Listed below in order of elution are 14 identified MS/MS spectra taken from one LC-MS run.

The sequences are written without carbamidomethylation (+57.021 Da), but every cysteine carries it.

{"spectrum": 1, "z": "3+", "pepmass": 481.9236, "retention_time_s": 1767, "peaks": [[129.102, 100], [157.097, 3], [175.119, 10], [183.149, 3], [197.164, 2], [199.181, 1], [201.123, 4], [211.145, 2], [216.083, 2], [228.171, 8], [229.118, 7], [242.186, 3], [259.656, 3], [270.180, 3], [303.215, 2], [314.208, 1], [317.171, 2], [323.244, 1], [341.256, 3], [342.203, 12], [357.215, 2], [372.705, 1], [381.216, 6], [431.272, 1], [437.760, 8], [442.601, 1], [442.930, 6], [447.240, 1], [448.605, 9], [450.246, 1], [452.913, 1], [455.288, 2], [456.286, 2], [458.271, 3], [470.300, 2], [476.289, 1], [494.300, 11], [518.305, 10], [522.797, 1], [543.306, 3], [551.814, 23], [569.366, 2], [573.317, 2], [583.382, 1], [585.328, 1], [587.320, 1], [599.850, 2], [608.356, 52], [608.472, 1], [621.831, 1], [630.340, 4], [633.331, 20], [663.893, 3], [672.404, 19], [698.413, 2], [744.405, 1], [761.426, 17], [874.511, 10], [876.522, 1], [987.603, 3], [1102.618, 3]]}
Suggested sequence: SPNTTLTRDPVSR (confidence 90%)
Mass error: +0.8 ppm
Explained peaks: 175.119 y1, 458.271 y4, 522.797 y9(2+), 573.317 y10(2+), 630.340 y11(2+), 452.913 y12(3+), 621.831 y11-NH3(2+), 157.097 a2
Likely co-fragmented peptide: VKIDILKDSQKR, charge 3, m/z 481.63; its peaks: 228.171 b2, 303.215 y2, 341.256 b3, 431.272 y3, 518.305 y4, 569.366 b5, 633.331 y5, 761.426 y6, 874.511 y7, 1102.618 y9

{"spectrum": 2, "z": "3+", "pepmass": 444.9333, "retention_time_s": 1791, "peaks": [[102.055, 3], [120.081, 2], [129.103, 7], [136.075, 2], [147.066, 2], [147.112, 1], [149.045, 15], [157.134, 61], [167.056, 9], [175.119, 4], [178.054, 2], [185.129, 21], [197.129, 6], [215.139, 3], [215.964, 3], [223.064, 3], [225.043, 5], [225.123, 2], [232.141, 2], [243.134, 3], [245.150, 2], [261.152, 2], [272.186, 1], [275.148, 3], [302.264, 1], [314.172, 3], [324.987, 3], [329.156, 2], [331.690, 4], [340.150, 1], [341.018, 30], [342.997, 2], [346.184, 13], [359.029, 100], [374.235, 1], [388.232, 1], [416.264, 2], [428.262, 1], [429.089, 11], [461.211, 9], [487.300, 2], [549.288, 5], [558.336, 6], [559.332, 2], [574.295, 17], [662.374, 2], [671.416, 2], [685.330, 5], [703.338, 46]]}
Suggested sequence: SARPHLIAAAVAR (confidence 90%)
Mass error: -0.4 ppm
Explained peaks: 175.119 y1, 416.264 y4, 487.300 y5, 558.336 y6, 671.416 y7, 549.288 b5, 275.148 b5(2+), 662.374 b6, 331.690 b6(2+), 388.232 b7(2+)

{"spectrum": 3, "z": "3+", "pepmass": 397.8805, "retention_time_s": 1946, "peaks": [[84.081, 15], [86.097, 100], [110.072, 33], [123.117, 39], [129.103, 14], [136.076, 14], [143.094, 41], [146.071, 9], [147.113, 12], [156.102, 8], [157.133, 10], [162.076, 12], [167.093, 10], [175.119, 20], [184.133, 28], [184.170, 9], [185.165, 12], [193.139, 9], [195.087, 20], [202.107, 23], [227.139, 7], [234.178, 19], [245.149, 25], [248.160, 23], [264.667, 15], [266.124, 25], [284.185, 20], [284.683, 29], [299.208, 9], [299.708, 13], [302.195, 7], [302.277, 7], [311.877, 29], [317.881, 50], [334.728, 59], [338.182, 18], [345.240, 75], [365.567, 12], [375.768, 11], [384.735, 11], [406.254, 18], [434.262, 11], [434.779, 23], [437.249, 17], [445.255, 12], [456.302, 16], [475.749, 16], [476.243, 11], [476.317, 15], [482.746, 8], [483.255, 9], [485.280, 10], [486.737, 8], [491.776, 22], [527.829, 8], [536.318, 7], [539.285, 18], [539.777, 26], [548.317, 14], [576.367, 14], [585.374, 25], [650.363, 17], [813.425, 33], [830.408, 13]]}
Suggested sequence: LAGHYNVVYR (confidence 99%)
Mass error: +0.0 ppm
Explained peaks: 175.119 y1, 338.182 y2, 437.249 y3, 536.318 y4, 650.363 y5, 813.425 y6, 475.749 y7(2+), 539.777 y9(2+), 157.133 a2, 266.124 internal-AGH, 86.097 imm L/I, 110.072 imm H, 136.076 imm Y

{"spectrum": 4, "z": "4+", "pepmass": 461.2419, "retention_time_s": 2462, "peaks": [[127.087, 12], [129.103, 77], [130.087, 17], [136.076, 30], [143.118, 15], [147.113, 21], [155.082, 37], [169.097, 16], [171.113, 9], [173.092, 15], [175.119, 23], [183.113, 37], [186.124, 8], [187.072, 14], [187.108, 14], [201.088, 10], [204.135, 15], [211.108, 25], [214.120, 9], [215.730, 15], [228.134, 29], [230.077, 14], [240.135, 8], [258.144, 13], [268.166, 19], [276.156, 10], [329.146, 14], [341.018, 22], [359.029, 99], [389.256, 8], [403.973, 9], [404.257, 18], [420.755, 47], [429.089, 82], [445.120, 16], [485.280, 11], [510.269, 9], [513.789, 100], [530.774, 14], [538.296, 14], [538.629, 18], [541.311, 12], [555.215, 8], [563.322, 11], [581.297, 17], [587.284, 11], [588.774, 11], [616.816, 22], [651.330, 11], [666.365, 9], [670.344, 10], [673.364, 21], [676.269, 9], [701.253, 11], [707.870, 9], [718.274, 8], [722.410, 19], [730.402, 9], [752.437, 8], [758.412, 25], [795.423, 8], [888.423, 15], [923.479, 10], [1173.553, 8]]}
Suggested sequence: VNDVLKGEVSMEHTVGK (confidence 90%)
Mass error: +1.7 ppm
Explained peaks: 147.113 y1, 204.135 y2, 404.257 y4, 541.311 y5, 670.344 y6, 888.423 y8, 1173.553 y11, 587.284 y11(2+), 707.870 y13(2+), 214.120 b2, 329.146 b3, 651.330 b12(2+), 129.103 y1-H2O, 130.087 y1-NH3, 187.108 y2-NH3, 186.124 a2

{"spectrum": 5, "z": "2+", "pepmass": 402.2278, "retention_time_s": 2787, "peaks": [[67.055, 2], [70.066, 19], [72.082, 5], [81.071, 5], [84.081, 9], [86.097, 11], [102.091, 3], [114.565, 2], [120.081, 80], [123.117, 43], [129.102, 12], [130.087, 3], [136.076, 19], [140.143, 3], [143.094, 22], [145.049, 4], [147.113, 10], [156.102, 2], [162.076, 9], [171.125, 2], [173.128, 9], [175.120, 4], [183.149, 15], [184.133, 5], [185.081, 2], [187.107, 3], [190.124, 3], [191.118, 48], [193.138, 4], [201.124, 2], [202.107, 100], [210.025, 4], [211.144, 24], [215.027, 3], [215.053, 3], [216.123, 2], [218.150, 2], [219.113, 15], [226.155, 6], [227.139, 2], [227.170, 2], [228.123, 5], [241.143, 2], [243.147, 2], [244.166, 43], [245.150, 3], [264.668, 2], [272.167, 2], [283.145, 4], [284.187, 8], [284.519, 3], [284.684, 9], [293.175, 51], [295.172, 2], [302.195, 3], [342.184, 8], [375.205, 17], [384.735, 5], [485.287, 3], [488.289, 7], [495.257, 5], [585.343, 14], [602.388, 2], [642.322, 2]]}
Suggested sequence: FAPIMPK (confidence 99%)
Mass error: -0.1 ppm
Explained peaks: 147.113 y1, 244.166 y2, 375.205 y3, 488.289 y4, 585.343 y5, 293.175 y5(2+), 219.113 b2, 129.102 y1-H2O, 130.087 y1-NH3, 226.155 y2-H2O, 227.139 y2-NH3, 191.118 a2, 183.149 internal-PI-CO, 211.144 internal-PI, 342.184 internal-PIM, 70.066 imm P, 84.081 imm K-NH3, 86.097 imm L/I, 120.081 imm F

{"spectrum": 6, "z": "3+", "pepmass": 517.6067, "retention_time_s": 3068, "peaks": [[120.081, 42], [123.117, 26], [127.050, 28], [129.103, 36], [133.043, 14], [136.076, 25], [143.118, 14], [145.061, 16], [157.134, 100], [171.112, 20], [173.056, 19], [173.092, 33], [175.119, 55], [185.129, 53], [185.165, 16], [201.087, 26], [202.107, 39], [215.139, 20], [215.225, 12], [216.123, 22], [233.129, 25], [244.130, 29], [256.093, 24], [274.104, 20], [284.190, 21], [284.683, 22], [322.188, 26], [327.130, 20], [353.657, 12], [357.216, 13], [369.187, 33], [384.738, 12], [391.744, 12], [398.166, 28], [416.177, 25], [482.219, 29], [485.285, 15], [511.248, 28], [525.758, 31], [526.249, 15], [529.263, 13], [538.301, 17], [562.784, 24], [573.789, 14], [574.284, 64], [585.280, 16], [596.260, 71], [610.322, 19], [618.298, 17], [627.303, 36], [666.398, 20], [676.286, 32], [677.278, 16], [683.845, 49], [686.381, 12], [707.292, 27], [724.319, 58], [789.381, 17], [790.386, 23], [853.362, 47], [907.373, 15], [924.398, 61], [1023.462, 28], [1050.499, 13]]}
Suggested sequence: ALLEDDEVKTYVR (confidence 99%)
Mass error: -0.3 ppm
Explained peaks: 175.119 y1, 538.301 y4, 666.398 y5, 562.784 y9(2+), 627.303 y10(2+), 683.845 y11(2+), 185.129 b2, 618.298 y10-H2O(2+), 157.134 a2, 357.216 internal-EVK, 136.076 imm Y
Likely co-fragmented peptide: GDTAAIVAEQNCFR, charge 3, m/z 517.91; its peaks: 173.056 b2, 274.104 b3, 322.188 y2, 416.177 b5, 482.219 y3, 529.263 b6, 596.260 y4, 724.319 y5, 853.362 y6, 924.398 y7, 1023.462 y8

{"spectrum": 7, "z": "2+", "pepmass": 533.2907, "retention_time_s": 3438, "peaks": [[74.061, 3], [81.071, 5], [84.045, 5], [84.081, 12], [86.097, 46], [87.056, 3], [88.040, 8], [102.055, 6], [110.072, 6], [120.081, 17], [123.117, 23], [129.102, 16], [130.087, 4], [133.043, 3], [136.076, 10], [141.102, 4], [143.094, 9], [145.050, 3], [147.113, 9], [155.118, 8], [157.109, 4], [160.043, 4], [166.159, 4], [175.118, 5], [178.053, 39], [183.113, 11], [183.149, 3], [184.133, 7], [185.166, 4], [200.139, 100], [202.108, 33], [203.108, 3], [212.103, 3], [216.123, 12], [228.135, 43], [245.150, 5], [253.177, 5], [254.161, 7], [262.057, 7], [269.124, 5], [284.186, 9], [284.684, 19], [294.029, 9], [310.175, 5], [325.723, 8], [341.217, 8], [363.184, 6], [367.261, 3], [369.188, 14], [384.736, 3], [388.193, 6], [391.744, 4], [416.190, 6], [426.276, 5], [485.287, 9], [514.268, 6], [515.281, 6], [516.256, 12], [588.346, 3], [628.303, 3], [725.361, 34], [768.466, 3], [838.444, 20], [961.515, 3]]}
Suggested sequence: NILPNGFYK (confidence 99%)
Mass error: +1.3 ppm
Explained peaks: 147.113 y1, 310.175 y2, 514.268 y4, 628.303 y5, 725.361 y6, 363.184 y6(2+), 838.444 y7, 228.135 b2, 341.217 b3, 129.102 y1-H2O, 130.087 y1-NH3, 87.056 a1, 200.139 a2, 212.103 internal-PN, 269.124 internal-PNG, 416.190 internal-PNGF, 84.081 imm K-NH3, 86.097 imm L/I, 120.081 imm F, 136.076 imm Y

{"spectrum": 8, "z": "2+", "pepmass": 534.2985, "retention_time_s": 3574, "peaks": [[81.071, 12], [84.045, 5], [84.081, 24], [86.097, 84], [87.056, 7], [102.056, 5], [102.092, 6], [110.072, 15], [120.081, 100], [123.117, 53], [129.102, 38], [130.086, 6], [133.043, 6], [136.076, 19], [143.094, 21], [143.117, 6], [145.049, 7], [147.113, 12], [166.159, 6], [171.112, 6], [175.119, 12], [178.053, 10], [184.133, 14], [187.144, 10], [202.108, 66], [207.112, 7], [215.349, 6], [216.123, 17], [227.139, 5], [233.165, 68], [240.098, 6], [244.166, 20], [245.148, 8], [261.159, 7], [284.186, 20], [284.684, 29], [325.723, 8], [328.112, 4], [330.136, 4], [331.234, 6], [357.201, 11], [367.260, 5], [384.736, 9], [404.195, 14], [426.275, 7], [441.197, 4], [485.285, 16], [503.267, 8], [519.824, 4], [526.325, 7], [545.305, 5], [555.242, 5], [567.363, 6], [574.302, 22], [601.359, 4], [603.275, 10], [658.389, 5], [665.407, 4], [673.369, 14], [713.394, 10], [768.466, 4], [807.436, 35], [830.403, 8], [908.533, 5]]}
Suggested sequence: FIGSNAFALK (confidence 90%)
Mass error: +1.2 ppm
Explained peaks: 147.113 y1, 331.234 y3, 807.436 y8, 261.159 b2, 129.102 y1-H2O, 130.086 y1-NH3, 233.165 a2, 84.081 imm K-NH3, 86.097 imm L/I, 87.056 imm N, 120.081 imm F
Likely co-fragmented peptide: KFPDDINVVAVCPK, charge 3, m/z 534.62; its peaks: 244.166 y2, 404.195 y3, 503.267 y4, 574.302 y5, 603.275 b5, 673.369 y6, 830.403 b7

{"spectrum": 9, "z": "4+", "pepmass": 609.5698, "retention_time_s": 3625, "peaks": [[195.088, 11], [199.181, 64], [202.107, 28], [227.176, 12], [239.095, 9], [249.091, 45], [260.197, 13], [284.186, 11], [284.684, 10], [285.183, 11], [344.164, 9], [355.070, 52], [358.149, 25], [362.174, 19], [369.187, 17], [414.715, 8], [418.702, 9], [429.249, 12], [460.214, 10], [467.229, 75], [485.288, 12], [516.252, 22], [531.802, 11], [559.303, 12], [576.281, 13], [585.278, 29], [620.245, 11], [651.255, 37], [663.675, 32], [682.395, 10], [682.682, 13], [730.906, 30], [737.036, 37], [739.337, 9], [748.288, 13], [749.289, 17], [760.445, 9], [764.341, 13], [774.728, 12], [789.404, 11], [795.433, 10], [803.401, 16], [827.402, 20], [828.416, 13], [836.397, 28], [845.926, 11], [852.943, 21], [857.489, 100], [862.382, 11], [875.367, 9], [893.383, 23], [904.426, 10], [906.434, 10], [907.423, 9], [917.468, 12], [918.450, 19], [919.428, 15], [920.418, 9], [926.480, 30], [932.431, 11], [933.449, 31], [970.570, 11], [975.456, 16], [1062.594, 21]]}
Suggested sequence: IIYGHFDEPSTLPVRGETYLK (confidence 99%)
Mass error: -1.3 ppm
Explained peaks: 260.197 y2, 1062.594 y9, 531.802 y9(2+), 730.906 y13(2+), 795.433 y14(2+), 852.943 y15(2+), 926.480 y16(2+), 663.675 y17(3+), 682.682 y18(3+), 737.036 y19(3+), 774.728 y20(3+), 227.176 b2, 975.456 b8, 917.468 y16-H2O(2+), 429.249 b4-H2O, 199.181 a2, 358.149 internal-YGH

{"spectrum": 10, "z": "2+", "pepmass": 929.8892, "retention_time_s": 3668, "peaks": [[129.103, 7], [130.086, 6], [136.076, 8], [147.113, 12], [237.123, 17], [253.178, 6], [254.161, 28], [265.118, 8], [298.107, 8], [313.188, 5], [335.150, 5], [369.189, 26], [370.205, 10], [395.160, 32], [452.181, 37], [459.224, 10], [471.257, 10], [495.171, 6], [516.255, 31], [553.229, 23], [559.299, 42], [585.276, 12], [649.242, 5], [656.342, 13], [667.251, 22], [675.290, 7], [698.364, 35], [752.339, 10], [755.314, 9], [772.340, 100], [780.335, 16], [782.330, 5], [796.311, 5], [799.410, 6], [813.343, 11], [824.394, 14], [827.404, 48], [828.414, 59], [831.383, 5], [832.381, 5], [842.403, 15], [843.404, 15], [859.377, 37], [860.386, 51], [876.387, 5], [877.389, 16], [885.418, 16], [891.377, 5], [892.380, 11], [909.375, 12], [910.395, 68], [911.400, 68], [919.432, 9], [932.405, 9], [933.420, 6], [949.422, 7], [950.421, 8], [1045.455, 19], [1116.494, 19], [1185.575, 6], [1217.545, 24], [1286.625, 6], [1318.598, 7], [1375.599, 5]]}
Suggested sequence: TYDDFTACLPPNECR (confidence 99%)
Mass error: -1.3 ppm
Explained peaks: 335.150 y2, 675.290 y5, 772.340 y6, 885.418 y7, 1045.455 y8, 1116.494 y9, 1217.545 y10, 265.118 b2, 495.171 b4, 755.314 y6-NH3, 796.311 b7-H2O, 237.123 a2, 136.076 imm Y

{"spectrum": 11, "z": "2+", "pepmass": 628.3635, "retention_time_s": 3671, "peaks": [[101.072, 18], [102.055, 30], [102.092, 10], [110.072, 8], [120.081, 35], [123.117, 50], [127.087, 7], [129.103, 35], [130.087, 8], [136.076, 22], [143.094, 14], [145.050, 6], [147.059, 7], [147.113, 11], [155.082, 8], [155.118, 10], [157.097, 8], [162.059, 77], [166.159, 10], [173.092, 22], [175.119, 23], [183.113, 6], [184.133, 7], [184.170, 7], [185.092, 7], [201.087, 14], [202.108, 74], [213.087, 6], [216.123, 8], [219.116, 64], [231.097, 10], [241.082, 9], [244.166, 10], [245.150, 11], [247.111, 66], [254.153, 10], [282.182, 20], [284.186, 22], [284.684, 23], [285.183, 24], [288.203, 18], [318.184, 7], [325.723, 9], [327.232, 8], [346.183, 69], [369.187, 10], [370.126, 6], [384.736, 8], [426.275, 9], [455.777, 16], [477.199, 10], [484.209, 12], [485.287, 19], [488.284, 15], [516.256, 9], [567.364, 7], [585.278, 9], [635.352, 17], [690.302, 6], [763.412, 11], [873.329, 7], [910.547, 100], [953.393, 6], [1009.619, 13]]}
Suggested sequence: M[Oxidation]VVPNALQVIR (confidence 90%)
Mass error: +0.5 ppm
Explained peaks: 175.119 y1, 288.203 y2, 910.547 y8, 455.777 y8(2+), 1009.619 y9, 247.111 b2, 346.183 b3, 183.113 b2-CH4SO, 282.182 b3-CH4SO, 219.116 a2, 318.184 a3, 101.072 imm Q

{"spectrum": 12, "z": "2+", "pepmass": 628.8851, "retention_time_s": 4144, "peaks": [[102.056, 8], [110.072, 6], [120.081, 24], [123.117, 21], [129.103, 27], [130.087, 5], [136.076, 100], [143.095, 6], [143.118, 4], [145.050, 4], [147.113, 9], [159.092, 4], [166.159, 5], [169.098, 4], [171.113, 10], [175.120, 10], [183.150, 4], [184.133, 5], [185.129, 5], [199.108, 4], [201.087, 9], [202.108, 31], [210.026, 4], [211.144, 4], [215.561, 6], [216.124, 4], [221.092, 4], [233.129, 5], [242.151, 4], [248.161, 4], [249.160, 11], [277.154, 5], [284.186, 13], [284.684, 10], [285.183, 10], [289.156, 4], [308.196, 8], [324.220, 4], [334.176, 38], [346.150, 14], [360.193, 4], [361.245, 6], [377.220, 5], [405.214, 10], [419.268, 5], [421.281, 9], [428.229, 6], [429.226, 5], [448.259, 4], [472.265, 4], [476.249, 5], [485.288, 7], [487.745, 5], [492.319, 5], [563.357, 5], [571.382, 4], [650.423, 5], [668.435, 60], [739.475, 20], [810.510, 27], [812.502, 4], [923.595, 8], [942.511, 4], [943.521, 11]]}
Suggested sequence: LGYLAAPPIITK (confidence 99%)
Mass error: +1.3 ppm
Explained peaks: 147.113 y1, 248.161 y2, 361.245 y3, 571.382 y5, 668.435 y6, 739.475 y7, 810.510 y8, 923.595 y9, 171.113 b2, 334.176 b3, 129.103 y1-H2O, 130.087 y1-NH3, 650.423 y6-H2O, 143.118 a2, 169.098 internal-AP, 183.150 internal-PI-CO, 185.129 internal-LA, 211.144 internal-PI, 221.092 internal-GY, 249.160 internal-YL-CO, 277.154 internal-YL, 308.196 internal-PPI, 405.214 internal-GYLA, 421.281 internal-PPII, 136.076 imm Y

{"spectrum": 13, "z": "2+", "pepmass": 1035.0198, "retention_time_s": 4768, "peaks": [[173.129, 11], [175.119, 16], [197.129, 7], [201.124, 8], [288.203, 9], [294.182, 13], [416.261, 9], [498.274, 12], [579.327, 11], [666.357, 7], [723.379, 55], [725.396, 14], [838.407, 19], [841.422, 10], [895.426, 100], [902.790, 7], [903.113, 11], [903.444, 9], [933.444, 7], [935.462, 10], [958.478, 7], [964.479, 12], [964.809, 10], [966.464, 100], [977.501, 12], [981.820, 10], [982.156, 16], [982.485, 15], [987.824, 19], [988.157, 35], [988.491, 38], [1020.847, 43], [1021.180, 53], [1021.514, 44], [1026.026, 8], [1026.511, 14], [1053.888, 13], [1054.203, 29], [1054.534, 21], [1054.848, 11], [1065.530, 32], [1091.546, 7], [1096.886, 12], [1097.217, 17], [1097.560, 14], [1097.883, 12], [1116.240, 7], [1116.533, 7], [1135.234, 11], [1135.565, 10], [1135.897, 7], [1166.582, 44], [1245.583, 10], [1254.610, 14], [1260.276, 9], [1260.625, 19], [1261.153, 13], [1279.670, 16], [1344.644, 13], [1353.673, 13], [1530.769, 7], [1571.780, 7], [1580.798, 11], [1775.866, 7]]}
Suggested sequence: DLSNRDSEGSALVNLGFFK (confidence 90%)
Mass error: +1.2 ppm
Explained peaks: 294.182 y2, 498.274 y4, 725.396 y6, 977.501 y18(2+), 1245.583 b12, 1344.644 b13, 1571.780 b15, 1775.866 b17, 201.124 a2, 1026.026 precursor-H2O(2+), 1026.511 precursor-NH3(2+)

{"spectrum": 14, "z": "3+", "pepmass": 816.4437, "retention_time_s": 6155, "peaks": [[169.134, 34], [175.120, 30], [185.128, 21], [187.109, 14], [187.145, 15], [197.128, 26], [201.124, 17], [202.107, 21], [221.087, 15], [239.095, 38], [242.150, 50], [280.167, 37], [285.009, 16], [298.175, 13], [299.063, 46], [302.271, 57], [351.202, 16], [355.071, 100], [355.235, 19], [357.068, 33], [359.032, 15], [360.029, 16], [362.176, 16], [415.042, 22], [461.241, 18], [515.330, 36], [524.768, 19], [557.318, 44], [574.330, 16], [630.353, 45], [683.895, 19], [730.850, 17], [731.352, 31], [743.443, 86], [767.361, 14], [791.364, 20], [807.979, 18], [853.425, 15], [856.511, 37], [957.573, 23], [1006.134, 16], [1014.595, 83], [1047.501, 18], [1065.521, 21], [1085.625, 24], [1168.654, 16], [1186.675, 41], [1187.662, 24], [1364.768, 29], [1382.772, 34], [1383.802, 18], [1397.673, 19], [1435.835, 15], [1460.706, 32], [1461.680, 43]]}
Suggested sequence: LTM[Oxidation]VLDGFTAPVTAGTIIDLVQR (confidence 99%)
Mass error: -2.0 ppm
Explained peaks: 175.120 y1, 515.330 y4, 630.353 y5, 743.443 y6, 856.511 y7, 957.573 y8, 1014.595 y9, 1085.625 y10, 1186.675 y11, 362.176 b3, 461.241 b4, 574.330 b5, 1065.521 b10, 1168.654 y11-H2O, 1364.768 y13-H2O, 1435.835 y14-H2O, 197.128 b2-H2O, 298.175 b3-CH4SO, 1047.501 b10-H2O, 187.145 a2

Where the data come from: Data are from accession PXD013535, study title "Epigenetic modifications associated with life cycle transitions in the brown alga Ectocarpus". This one is from Ectocarpus siliculosus. Sample conditions: strain: Ec32; material: histones from isolated nuclei; extract: acid-extracted histones, SDS-PAGE gel band, protease digest. Protease for the digest: trypsin. Setup: Q Exactive HF-X, HCD.